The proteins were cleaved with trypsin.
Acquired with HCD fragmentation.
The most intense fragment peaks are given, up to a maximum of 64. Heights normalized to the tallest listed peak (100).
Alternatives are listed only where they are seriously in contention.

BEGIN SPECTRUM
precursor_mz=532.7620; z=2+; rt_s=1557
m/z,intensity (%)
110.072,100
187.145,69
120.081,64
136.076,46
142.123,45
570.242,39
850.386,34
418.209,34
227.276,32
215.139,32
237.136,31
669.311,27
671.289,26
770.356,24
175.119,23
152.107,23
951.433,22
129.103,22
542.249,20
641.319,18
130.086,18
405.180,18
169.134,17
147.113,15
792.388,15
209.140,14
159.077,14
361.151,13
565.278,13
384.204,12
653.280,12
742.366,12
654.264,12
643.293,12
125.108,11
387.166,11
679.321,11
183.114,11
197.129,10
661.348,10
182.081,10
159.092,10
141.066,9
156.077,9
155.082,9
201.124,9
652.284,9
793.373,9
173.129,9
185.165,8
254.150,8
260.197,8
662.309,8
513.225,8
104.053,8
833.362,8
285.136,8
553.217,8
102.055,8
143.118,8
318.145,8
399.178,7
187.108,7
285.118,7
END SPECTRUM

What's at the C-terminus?
Tyrosine (Y)

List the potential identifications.
- LTGNNFHVY (0.99)

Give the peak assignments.
imm(H) = 110.07, imm(F) = 120.08, imm(Y) = 136.08, y_1 = 182.08, a_2 = 187.15, b_2-H2O = 197.13, b_2 = 215.14, b_3-H2O = 254.15, internal FHV = 384.20, internal NFH = 399.18, y_3 = 418.21, internal NNFH = 513.23, y_4 = 565.28, y_5 = 679.32, y_7-NH3 = 833.36, y_7 = 850.39, y_8 = 951.43

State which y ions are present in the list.
y1, y3, y4, y5, y7 and y8.

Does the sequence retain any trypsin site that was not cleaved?
The peptide contains none.

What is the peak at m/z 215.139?
Ion: b_2. m/z: 215.139. Corresponds to the first 2 residues (LT), charge 1+.

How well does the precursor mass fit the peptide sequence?
The error is +0.7 ppm relative to the theoretical m/z of 532.7616.